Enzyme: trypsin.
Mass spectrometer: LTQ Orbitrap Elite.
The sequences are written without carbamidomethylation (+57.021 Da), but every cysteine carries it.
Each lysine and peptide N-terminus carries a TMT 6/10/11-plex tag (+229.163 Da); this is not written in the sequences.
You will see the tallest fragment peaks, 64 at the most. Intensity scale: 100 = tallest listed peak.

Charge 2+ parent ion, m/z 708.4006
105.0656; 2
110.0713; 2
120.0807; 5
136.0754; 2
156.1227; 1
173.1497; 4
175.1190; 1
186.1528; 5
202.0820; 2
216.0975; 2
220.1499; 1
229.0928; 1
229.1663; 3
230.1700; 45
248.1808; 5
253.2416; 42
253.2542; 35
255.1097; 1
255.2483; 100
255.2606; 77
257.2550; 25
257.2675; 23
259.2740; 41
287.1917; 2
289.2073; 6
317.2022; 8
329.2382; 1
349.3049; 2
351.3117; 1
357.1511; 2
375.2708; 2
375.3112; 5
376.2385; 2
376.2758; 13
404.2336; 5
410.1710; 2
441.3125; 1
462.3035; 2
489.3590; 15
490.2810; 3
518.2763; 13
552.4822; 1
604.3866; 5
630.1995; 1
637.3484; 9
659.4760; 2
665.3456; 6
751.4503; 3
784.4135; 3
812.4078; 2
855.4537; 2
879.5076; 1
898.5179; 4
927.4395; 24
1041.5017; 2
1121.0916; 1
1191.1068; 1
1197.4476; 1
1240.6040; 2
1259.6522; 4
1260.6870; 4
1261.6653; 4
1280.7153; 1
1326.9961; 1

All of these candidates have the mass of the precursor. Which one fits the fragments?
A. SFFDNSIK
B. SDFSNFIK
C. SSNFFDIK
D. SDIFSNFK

Best fit: C
Counting the matched b and y ions gives 4 for A, 4 for B, 11 for C and 2 for D.

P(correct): 99%
Peak labels:
120.0807  Imm-F
230.1700  tag ion
289.2073  a(1)
317.2022  b(1)
376.2758  y(1)
404.2336  b(2)
489.3590  y(2)
490.2810  a(3)
518.2763  b(3)
604.3866  y(3)
637.3484  a(4)
665.3456  b(4)
751.4503  y(4)
784.4135  a(5)
812.4078  b(5)
898.5179  y(5)
927.4395  b(6)